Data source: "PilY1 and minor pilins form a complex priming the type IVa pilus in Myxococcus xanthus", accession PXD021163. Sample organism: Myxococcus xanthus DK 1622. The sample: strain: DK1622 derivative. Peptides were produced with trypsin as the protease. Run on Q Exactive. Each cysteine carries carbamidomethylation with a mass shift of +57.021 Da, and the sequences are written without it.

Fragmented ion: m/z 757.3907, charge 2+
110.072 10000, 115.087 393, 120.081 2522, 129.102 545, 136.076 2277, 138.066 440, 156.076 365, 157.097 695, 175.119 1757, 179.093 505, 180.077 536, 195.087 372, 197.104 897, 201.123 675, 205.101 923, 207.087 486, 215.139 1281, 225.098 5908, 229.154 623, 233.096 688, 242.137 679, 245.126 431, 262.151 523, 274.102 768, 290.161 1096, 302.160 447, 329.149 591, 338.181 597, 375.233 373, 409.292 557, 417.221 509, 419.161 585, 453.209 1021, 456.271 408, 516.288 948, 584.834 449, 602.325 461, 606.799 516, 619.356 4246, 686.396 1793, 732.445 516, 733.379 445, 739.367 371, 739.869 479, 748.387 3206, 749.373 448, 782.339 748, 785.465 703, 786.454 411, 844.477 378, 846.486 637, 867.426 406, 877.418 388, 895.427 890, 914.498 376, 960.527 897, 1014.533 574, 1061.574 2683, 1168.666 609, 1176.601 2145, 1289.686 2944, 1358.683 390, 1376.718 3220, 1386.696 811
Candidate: HSLDTNNIPFLSR - 99%
Modifications: none; Formula: C66H104N20O21; Monoisotopic mass: 1512.7685 Da; Share of listed intensity explained: 65%; Bond coverage: 11 of 12; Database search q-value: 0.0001; From protein: Antifreeze protein (MXAN_5582, Q1D0V2); Protein's organism: Myxococcus xanthus; Measured neutral mass: 1512.767 Da
Explained peaks: {"110.072": "imm(H)", "120.081": "imm(F)", "175.119": "y_1", "197.104": "a_2", "201.123": "int SL", "207.087": "b_2-H2O", "225.098": "b_2", "245.126": "y_2-NH3", "262.151": "y_2", "338.181": "b_3", "375.233": "y_3", "453.209": "b_4", "602.325": "y_5-NH3", "619.356": "y_5", "732.445": "y_6", "748.387": "prec-H2O++", "782.339": "b_7", "846.486": "y_7", "877.418": "b_8-H2O", "895.427": "b_8", "960.527": "y_8", "1061.574": "y_9", "1176.601": "y_10", "1289.686": "y_11", "1376.718": "y_12"}